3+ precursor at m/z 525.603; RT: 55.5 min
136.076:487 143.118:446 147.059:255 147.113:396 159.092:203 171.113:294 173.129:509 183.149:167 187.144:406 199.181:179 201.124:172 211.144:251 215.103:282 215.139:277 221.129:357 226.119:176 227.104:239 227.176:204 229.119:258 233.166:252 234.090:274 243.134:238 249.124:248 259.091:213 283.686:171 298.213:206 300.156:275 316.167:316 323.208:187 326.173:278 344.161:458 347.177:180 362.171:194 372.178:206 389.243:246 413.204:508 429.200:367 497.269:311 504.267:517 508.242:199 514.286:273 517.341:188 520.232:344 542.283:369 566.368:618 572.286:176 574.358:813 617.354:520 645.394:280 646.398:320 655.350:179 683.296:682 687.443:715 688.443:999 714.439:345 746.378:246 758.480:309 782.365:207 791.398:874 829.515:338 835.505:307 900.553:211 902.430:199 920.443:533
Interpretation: AVEELLEC(+71.04)LDLEK - probable, 90%
Source protein: Unconventional myosin-XVIIIa (MYO18A, Q92614)
Organism: Homo sapiens
Precursor neutral mass: 1573.787 Da
Peak labels: y(6) at 791.40 | y(7) at 920.44 | y(5) at 617.35 | y(4) at 504.27 | a(2) at 143.12 | y(1) at 147.11 | b(5) at 542.28 | b(4) at 429.20 | b(2) at 171.11 | b(3) at 300.16 | a(5) at 514.29 | y(3) at 389.24 | internal-EEL at 372.18 | y(7)-H2O at 902.43

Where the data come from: Species: Homo sapiens. Experimental condition: strain: HEK-293T; material: cells; genotype: Flag-CDK4 overexpression; treatment: anti-Flag immunoprecipitation; time: 48 h after transfection; extract: Flag M2-agarose pull-down, SDS-PAGE. Digested with trypsin. The instrument in this experiment was Orbitrap Fusion Lumos; ions were fragmented by HCD.